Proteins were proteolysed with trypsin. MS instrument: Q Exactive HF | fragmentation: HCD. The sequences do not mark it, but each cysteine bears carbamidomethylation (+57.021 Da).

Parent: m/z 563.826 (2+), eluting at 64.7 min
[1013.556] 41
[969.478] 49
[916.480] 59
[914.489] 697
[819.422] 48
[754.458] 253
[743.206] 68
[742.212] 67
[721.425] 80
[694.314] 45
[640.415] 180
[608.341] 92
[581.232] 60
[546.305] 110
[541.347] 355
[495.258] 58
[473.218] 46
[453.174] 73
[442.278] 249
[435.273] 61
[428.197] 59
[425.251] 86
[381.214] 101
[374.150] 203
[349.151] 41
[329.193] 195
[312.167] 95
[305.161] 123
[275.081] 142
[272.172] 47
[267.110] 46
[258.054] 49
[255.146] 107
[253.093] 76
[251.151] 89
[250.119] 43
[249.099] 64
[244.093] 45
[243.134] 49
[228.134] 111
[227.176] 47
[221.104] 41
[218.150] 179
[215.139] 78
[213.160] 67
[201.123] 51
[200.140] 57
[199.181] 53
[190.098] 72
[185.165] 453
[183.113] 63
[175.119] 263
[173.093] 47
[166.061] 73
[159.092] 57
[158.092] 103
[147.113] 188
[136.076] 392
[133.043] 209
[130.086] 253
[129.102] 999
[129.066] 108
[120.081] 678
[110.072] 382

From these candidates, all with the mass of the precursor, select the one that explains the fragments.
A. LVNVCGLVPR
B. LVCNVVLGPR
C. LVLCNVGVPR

Answer: B

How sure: 0.99
Marked peaks: imm. C(cam) 133.043, y1-17 158.092, y1 175.119, a2 185.165, b2 213.160, y2-17 255.146, y2 272.172, y3-17 312.167, y3 329.193, internal VCN 374.150, y4-17 425.251, y4 442.278, internal VCNV 473.218, y5 541.347, y6 640.415, y7 754.458, y8 914.489, y9 1013.556
Probably mixed in: FKAEHDQLLLNYAK/3 at m/z 563.97, with y1 147.113, y2 218.150, y3 381.214, y4 495.258, y5 608.341, y6 721.425, b8 969.478